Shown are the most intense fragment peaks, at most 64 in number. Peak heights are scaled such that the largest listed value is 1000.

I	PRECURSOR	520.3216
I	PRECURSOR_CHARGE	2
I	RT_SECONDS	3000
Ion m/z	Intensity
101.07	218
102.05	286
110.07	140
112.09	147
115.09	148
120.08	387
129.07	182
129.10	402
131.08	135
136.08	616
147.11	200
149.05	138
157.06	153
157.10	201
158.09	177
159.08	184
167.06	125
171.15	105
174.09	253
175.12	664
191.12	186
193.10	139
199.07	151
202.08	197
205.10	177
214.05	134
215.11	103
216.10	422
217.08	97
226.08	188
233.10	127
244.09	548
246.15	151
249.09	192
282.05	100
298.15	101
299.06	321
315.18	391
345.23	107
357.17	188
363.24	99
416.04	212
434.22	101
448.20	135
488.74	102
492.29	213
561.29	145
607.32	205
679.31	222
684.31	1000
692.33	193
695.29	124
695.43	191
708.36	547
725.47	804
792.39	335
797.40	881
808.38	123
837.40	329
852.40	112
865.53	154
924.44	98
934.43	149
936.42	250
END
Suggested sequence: SARPGLIIGR [long shot, 30%]
Precursor neutral mass: 1038.629 Da
Interpreted peaks: 112.09 is Imm-R-NH3, 131.08 is a2, 158.09 is y1-NH3, 159.08 is b2, 175.12 is y1, 215.11 is y2-NH3, 298.15 is b3-NH3, 315.18 is b3, 345.23 is y3, 363.24 is y7++, 695.43 is b7, 725.47 is y7, 865.53 is b9

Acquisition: Digested with trypsin. Data were collected with HCD fragmentation on Orbitrap Exploris 480.